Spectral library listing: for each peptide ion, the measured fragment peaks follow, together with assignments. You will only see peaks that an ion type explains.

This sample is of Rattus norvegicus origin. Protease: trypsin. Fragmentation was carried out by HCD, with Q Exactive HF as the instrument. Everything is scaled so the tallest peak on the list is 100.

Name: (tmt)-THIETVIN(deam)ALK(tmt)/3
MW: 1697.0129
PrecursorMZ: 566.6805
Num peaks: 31
102.06 7 imm. E
110.07 14 imm. H
173.13 7 int TV-CO
187.07 3 int N(deam)A
201.12 8 int TV
229.12 6 int IN(deam)
230.17 27 cleaved tag
234.64 4 b2++
291.18 7 b3++
300.16 4 int IN(deam)A
331.22 3 b1
355.71 36 b4++
376.28 72 y1
397.22 100 b5-H2O++
406.23 54 b5++
440.28 3 a2
446.76 14 b6-H2O++
450.27 3 b2-H2O
455.76 9 b6++
468.28 38 b2
489.36 41 y2
560.40 42 y3
569.82 11 b8++
581.36 11 b3
675.43 63 y4
710.40 12 b4
788.51 28 y5
793.44 9 b5-H2O
811.45 12 b5
892.52 4 b6-H2O
910.52 7 b6
Confidence in the match: 99%

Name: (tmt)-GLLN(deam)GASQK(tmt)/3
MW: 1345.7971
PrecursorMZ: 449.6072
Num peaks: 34
101.07 8 imm. Q
141.07 2 int AS-H2O
145.06 4 int N(deam)G-CO
159.08 3 int AS
173.06 5 int N(deam)G
198.09 5 int SQ-H2O
216.10 10 int SQ
229.12 3 int LN(deam)
230.17 26 cleaved tag
244.16 8 y2-NH3++
252.67 5 y2++
287.19 5 b1
287.67 7 y3-NH3++
296.19 3 y3++
372.28 7 a2
376.28 100 y1
400.28 40 b2
443.61 2 precursor-H2O+++
485.37 3 a3
486.32 2 y2-H2O
487.31 23 y2-NH3
504.33 27 y2
513.36 31 b3
573.36 3 y3-H2O
574.34 7 y3-NH3
591.37 25 y3
628.39 19 b4
657.42 7 a5
662.40 3 y4
685.41 53 b5
728.45 11 a6
738.43 3 b6-H2O
756.45 16 b6
843.48 3 b7
Confidence in the match: 99%